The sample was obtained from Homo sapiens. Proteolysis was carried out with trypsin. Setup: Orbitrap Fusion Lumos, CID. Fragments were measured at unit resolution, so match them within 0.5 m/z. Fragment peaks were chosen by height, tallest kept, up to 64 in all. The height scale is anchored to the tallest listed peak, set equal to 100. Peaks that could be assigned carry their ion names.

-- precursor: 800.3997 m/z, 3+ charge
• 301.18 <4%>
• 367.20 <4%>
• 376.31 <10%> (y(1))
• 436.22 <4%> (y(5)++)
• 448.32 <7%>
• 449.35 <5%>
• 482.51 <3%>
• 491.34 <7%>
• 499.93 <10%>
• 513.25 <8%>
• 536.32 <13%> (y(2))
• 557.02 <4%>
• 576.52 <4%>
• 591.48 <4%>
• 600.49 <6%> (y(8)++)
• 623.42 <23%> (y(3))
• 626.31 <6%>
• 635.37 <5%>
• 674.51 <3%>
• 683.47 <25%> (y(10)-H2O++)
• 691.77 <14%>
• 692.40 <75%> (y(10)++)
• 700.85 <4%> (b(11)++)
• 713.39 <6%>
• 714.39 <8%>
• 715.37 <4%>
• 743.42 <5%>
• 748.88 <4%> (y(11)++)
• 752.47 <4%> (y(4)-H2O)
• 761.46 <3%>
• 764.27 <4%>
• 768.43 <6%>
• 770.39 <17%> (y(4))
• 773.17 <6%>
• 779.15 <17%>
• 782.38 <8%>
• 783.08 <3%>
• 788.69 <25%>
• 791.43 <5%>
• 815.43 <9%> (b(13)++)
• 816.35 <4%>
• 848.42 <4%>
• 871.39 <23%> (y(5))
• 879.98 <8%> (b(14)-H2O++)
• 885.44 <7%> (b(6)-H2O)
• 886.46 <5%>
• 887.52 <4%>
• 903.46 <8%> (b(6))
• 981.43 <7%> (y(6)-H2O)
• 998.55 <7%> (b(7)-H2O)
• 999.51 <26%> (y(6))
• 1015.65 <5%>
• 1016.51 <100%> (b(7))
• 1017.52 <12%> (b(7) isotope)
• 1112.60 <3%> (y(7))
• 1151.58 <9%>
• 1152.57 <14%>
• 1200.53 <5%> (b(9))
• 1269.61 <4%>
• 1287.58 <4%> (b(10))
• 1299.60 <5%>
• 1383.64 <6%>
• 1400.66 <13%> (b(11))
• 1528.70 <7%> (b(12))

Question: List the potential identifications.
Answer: [TMT6plex]-NIDDESLPSSIQTM[Oxidation]SC[Carbamidomethyl]K[TMT6plex], 99%

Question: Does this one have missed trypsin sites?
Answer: None were missed.